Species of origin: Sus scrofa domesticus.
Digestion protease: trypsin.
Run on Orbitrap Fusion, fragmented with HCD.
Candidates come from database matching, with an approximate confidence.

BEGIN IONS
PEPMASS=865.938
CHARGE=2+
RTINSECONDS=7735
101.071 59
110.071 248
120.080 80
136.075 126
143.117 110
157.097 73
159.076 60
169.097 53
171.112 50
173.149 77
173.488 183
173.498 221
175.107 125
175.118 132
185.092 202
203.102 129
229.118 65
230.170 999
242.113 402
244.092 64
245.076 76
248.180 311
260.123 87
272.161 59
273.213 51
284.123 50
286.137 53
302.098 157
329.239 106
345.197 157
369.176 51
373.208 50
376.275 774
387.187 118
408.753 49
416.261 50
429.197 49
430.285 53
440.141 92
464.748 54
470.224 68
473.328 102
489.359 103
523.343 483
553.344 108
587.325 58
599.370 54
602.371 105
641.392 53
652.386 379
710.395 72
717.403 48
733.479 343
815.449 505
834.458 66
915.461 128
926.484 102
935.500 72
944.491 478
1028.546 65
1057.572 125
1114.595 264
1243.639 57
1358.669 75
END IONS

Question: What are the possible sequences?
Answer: {"TTGLDEGLEYEFK[+229.1629]": 0.99}

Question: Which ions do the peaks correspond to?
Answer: tag ion 230.170, y1 376.275, y4 815.449, y2 523.343, y5 944.491, b3-H2O 242.113, y3 652.386, y7 1114.595, b2-H2O 185.092, int. DEG 302.098, b2 203.102, imm Y 136.075, a2 175.107, y6 1057.572, int. TGLD 387.187, int. GL-CO 143.117, y5-H2O 926.484, b3 260.123, imm F 120.080, int. DE 245.076, y9 1358.669, b5-H2O 470.224, int. LD 229.118, int. TG 159.076, int. TGL 272.161, y8 1243.639, int. GLD 286.137, b4 373.208, int. GL 171.112, int. EGLE 429.197

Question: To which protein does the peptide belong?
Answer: Titin (A0A480SN35), residues 19341 to 19353 (other genes whose proteins hold it: 19).

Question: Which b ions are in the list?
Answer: b2, b3 and b4.